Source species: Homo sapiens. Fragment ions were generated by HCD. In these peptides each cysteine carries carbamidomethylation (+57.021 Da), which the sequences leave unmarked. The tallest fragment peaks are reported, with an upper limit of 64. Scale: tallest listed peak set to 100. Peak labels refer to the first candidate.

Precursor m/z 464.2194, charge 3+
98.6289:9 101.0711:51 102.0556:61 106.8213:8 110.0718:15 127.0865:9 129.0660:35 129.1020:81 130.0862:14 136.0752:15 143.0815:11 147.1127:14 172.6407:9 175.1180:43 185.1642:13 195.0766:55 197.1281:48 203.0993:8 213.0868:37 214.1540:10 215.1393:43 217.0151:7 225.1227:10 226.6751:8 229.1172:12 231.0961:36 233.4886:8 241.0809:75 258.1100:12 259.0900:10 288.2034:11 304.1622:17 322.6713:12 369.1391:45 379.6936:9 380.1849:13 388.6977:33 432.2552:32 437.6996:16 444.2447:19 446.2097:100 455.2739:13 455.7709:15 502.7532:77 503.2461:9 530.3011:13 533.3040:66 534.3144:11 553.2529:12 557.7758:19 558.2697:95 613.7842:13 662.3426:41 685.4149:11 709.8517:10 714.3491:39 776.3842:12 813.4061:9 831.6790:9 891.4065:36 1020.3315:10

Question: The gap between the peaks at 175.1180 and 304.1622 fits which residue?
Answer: The observed gap, 129.0442, agrees with the residue mass of glutamate (E), 129.0426.

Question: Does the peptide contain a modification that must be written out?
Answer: The answer is no.

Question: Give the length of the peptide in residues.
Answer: Its length is 11 residues.

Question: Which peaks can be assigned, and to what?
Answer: 101.0711 is imm. Q, 102.0556 is a1, 175.1180 is y1, 229.1172 is int LD, 231.0961 is a2, 241.0809 is b2-H2O, 259.0900 is b2, 304.1622 is y2, 322.6713 is y5-H2O++, 369.1391 is b3-H2O, 379.6936 is y6-H2O++, 380.1849 is y6-NH3++, 388.6977 is y6++, 432.2552 is y3, 437.6996 is y7-NH3++, 446.2097 is y7++, 502.7532 is y8++, 533.3040 is y4, 557.7758 is y9-H2O++, 558.2697 is y9-NH3++, 662.3426 is y5, 776.3842 is y6, 891.4065 is y7

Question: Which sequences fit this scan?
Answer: {"EEQLDNETKER": "near certain"}

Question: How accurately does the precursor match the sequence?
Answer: The calculated m/z equals 464.2197; accordingly, the error equals -0.6 ppm.

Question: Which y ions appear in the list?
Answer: y1, y2, y3, y4, y5, y6, y7 and y8.

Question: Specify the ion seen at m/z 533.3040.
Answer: m/z 533.3040 represents y4, namely the last 4 residues (TKER), charge 1+.